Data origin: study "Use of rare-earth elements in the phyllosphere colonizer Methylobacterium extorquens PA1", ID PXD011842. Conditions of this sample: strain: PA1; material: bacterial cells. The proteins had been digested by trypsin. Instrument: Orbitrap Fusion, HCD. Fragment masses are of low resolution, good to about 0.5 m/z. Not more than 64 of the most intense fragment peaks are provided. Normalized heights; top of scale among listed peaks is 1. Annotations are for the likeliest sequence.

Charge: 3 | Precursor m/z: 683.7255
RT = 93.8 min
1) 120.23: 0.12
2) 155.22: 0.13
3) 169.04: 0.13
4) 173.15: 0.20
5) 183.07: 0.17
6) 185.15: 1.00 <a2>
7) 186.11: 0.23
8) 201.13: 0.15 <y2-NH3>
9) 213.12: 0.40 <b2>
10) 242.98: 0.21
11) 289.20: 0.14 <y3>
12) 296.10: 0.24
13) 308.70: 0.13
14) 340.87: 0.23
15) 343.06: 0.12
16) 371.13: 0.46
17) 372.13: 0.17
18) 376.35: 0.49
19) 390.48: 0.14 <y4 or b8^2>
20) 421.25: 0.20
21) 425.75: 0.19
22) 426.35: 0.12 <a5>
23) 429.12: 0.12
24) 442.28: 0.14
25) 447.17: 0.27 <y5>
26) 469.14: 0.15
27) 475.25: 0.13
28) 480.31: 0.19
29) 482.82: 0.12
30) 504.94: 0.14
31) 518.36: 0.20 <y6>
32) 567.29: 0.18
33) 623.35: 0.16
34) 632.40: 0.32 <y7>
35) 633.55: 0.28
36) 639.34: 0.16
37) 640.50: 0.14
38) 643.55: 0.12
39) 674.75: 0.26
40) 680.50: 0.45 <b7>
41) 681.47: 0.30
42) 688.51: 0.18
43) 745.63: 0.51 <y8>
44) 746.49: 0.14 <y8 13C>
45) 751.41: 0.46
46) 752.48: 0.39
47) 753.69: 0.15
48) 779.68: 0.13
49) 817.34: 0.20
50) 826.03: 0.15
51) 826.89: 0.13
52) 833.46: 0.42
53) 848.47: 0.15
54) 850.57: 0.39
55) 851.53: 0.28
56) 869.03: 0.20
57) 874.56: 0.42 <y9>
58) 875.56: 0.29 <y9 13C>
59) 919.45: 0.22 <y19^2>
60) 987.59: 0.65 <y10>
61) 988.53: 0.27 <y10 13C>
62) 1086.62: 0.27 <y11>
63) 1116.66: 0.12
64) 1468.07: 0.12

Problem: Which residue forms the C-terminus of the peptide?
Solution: Residue: lysine (K).

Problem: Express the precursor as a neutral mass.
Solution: 2048.155 Da, from (m/z − 1.00728) × 3.

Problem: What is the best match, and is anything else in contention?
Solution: VIPSGEPVLAVLELNAGTAAK (firm, 98%)